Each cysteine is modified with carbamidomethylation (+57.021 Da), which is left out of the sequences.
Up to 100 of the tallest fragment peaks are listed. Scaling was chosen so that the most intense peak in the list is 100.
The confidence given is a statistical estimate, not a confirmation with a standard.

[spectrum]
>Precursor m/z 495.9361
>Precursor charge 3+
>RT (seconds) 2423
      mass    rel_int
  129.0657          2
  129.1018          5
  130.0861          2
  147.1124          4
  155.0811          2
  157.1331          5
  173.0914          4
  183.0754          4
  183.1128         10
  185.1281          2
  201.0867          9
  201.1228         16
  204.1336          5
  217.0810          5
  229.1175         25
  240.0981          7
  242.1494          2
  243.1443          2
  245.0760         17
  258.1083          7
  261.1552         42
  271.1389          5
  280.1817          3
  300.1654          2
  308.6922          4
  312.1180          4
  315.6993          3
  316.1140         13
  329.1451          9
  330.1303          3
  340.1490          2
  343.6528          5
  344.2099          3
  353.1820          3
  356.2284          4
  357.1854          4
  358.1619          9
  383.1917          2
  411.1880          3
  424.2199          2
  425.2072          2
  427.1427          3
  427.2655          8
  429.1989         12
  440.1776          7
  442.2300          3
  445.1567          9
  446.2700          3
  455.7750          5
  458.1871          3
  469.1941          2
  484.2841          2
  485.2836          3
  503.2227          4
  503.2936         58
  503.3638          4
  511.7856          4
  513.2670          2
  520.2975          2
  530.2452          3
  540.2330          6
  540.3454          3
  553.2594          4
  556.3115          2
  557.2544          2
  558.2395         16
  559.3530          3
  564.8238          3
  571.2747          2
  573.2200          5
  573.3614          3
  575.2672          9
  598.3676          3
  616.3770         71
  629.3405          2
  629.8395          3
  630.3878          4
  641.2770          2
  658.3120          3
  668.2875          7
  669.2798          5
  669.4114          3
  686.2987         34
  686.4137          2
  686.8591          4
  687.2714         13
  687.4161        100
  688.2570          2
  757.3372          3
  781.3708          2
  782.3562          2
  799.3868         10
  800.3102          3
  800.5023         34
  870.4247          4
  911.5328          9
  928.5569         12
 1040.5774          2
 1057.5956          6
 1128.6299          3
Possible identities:
1. LDEAEQLALK(+114.04)GGK (confidence 0.50)
2. LDEAEQIALK(+114.04)GGK (confidence 0.50)
Fragment ions under the best match:
129.1018  y1-H2O
130.0861  y1-NH3
147.1124  y1
157.1331  internal-LA-CO
173.0914  internal-EA-CO
183.0754  internal-EA-H2O
185.1281  internal-LA
201.0867  internal-EA
201.1228  a2
204.1336  y2
217.0810  internal-DE-CO
229.1175  b2
240.0981  internal-EQ-H2O
242.1494  internal-QL
243.1443  y3-H2O
245.0760  internal-DE
258.1083  internal-EQ
261.1552  y3
300.1654  internal-K(+114.04)G
308.6922  y5²⁺
312.1180  internal-EAE-H2O
316.1140  internal-DEA
329.1451  internal-AEQ
330.1303  internal-EAE
340.1490  b3-H2O
344.2099  y6²⁺
356.2284  internal-LK(+114.04)
357.1854  internal-K(+114.04)GG
358.1619  b3
411.1880  b4-H2O
427.2655  internal-ALK(+114.04)
429.1989  b4
442.2300  internal-AEQL
445.1567  internal-DEAE
458.1871  internal-EAEQ
484.2841  internal-ALK(+114.04)G
485.2836  y4-H2O
503.2936  y4
520.2975  y9-H2O²⁺
530.2452  a5
540.2330  b5-H2O
556.3115  y10-NH3²⁺
558.2395  b5
564.8238  y10²⁺
616.3770  y5
629.3405  y11²⁺
629.8395  y11²⁺ M+1
668.2875  b6-H2O
669.2798  b6-NH3
686.2987  b6
686.8591  y12²⁺
687.4161  y6
781.3708  b7-H2O
782.3562  b7-NH3
799.3868  b7
800.5023  y7
870.4247  b8
911.5328  y8-NH3
928.5569  y8
1040.5774  y9-NH3
1057.5956  y9
1128.6299  y10

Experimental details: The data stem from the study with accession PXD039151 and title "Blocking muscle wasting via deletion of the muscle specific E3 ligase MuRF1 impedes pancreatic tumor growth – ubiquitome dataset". organism=Mus musculus. Experimental condition: material: tibialis anterior muscle (pooled); extract: diGly (K-ε-GG) ubiquitin remnant peptide enrichment. Digest: trypsin. Fragmentation: HCD; instrument: Orbitrap Fusion Lumos.